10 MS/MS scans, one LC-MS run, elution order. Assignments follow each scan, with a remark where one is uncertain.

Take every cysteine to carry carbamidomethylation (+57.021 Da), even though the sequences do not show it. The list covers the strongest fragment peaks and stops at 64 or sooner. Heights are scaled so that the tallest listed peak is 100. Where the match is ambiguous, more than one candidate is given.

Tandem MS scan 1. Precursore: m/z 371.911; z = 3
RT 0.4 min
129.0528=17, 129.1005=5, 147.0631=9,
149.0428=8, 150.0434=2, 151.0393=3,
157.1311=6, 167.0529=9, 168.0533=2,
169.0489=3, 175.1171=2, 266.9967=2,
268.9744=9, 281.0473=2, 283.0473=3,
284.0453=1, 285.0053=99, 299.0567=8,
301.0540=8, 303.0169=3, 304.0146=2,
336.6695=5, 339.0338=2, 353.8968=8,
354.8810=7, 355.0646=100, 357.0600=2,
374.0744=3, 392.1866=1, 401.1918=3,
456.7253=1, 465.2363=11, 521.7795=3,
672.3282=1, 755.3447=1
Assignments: no assignments
Proposed peptides: unassigned

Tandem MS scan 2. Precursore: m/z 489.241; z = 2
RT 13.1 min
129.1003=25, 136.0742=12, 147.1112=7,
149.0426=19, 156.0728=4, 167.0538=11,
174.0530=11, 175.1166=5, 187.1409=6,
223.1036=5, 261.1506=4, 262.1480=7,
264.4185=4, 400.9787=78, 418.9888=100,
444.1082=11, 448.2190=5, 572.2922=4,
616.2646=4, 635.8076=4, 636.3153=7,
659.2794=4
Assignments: no assignments
Proposed peptides: no reliable match

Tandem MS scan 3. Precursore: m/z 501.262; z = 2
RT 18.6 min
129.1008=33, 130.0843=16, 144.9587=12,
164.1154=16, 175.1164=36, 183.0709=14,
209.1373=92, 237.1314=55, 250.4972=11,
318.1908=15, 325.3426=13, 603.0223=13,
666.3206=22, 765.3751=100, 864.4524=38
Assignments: {"y7": 765.38, "a2": 209.14, "b2": 237.13, "y8": 864.45, "y1": 175.12, "y6": 666.32, "b3-H2O": 318.19}
Proposed peptides:
1. HVVASAFDR: good

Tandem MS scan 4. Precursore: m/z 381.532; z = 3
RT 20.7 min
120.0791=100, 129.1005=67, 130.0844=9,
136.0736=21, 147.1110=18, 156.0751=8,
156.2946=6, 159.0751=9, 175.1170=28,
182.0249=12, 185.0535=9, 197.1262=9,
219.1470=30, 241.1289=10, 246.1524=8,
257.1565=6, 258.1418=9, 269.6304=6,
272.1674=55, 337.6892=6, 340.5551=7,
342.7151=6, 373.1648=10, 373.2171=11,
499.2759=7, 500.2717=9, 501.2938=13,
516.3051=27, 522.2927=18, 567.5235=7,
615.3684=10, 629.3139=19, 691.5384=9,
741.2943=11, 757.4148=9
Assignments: no assignments
Proposed peptides: none found

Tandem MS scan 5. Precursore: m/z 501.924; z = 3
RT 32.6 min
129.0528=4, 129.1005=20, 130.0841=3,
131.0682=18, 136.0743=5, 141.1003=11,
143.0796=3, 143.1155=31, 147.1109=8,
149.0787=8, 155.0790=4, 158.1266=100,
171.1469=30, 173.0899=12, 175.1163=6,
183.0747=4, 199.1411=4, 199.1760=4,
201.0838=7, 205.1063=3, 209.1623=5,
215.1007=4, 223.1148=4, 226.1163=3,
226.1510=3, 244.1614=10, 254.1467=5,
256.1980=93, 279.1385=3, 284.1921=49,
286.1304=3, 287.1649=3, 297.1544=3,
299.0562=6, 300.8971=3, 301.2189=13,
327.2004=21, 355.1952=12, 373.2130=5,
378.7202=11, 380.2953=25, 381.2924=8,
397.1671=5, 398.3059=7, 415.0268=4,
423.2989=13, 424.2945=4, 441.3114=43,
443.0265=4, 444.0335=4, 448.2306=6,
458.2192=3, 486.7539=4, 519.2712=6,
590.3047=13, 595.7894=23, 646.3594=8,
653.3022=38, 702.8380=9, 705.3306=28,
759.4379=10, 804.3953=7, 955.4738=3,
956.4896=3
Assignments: {"y11^2+": 653.30, "a2": 171.15, "y10^2+": 595.79, "y6^2+": 378.72, "y12^2+": 702.84, "y1": 175.12, "y3": 373.21, "y8^2+": 486.75, "b2": 199.14, "y8-NH3": 955.47}
Proposed peptides:
1. VVDSMTDNLRPTR: good

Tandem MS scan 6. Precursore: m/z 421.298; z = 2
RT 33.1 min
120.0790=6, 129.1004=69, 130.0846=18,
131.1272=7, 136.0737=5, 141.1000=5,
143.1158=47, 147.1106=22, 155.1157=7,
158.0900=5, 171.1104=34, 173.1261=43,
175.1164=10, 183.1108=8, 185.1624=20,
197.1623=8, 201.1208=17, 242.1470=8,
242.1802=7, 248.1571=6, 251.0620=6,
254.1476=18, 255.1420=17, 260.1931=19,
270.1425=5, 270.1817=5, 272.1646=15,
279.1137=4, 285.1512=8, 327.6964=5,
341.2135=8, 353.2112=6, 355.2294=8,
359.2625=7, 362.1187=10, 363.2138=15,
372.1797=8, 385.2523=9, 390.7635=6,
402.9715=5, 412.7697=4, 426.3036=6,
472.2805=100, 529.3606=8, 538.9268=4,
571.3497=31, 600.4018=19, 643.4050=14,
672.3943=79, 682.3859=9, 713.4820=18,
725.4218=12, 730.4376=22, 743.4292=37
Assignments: {"y1-H2O": 129.10, "y1": 147.11, "y2": 260.19, "y6": 600.40, "y7": 713.48, "y1-NH3": 130.08, "y5": 529.36, "b2": 242.18, "y3": 359.26, "b4-NH3": 353.21}
Proposed peptides:
1. KLAGLVLK: good

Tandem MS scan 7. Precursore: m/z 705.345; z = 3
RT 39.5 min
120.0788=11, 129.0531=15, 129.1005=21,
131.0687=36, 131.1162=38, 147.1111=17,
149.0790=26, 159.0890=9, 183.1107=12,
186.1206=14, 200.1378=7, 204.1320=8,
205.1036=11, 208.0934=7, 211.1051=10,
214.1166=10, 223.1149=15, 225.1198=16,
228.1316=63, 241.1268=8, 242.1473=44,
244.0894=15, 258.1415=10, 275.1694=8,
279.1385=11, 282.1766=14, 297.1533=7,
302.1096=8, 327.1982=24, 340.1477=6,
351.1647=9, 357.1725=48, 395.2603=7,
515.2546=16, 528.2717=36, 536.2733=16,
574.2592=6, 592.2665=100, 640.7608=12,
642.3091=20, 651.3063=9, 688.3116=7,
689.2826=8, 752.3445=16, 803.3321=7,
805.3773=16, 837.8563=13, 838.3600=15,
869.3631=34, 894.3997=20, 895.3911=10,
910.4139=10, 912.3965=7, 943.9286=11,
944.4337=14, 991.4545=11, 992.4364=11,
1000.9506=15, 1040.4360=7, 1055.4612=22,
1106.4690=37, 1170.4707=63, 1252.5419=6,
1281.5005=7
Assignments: no assignments
Proposed peptides: unassigned

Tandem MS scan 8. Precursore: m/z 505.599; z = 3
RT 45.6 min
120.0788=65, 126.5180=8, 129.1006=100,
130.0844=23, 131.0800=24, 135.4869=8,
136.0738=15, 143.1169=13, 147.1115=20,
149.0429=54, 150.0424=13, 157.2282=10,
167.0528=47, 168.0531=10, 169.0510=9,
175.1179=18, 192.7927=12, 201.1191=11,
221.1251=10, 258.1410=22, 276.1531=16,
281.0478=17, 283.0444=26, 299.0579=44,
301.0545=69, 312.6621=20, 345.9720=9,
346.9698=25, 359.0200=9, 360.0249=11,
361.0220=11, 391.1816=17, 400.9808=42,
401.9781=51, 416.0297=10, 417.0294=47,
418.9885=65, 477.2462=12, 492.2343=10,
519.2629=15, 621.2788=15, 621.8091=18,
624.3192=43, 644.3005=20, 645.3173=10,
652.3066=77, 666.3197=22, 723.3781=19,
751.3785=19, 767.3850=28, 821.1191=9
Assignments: no assignments
Proposed peptides: unidentified

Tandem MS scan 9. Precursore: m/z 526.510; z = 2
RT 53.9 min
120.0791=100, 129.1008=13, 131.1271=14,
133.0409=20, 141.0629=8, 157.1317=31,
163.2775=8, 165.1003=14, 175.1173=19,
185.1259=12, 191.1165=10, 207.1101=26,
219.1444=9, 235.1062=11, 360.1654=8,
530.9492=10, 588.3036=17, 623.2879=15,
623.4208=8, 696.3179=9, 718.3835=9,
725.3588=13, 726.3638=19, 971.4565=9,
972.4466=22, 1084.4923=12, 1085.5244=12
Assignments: no assignments
Proposed peptides: no reliable match

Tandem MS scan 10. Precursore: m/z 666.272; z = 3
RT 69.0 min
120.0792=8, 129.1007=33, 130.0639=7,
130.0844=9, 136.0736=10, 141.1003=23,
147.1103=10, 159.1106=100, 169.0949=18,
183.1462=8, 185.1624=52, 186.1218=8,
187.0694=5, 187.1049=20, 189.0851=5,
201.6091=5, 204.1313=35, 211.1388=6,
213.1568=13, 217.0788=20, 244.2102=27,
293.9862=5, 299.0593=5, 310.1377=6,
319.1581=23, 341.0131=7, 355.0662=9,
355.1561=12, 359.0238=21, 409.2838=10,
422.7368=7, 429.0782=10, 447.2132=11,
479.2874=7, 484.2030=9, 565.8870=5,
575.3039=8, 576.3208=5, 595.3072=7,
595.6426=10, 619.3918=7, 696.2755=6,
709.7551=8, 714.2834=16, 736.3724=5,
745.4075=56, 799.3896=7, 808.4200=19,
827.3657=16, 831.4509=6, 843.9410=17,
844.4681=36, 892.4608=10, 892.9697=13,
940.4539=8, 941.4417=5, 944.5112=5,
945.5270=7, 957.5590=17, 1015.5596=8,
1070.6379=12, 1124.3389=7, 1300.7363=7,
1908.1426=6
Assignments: no assignments
Proposed peptides: unidentified

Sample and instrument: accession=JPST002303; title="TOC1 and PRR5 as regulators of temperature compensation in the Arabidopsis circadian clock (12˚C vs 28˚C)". In terms of species, the sample is from Arabidopsis thaliana. The sample was digested using trypsin. The instrument was Orbitrap Exploris 480, and the fragmentation method was HCD.